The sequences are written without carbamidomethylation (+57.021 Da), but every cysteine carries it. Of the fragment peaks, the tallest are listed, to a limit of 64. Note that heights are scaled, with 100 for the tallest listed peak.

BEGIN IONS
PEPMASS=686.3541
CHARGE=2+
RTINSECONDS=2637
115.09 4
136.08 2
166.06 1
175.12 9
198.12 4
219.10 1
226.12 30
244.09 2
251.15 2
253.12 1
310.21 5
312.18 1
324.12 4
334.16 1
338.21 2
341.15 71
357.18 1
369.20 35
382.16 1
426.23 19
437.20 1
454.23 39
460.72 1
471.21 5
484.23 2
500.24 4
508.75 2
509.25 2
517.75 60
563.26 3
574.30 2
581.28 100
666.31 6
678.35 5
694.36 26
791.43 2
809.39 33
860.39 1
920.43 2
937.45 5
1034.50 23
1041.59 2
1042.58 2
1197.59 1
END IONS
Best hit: (pyro)-QLIPQDIPDGHR [almost certain]
PTMs: cyclisation to pyroglutamate on the N-terminus | Monoisotopic mass: 1370.6943 Da | Precursor mass error: -0.4 ppm | Source protein: Protein FAM117B (FAM117B, Q6P1L5) | Measured neutral mass: 1370.694 Da | Residues the ladder does not order: Q1-L2
Marked peaks:
175.12 y1
198.12 internal PQ-CO
226.12 internal PQ
244.09 internal QD
310.21 a3
312.18 y2
338.21 b3
341.15 internal PQD
357.18 internal QDI
369.20 y3
454.23 internal IPQD
460.72 y8-NH3²⁺
484.23 y4
508.75 y9-H2O²⁺
509.25 y9-H2O²⁺ 13C
517.75 y9²⁺
574.30 y10²⁺
581.28 y5
666.31 internal PQDIPD
678.35 b6
694.36 y6
791.43 b7
809.39 y7
920.43 y8-NH3
937.45 y8
1034.50 y9
1197.59 b11

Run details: Derived from Homo sapiens. Fragmentation: HCD.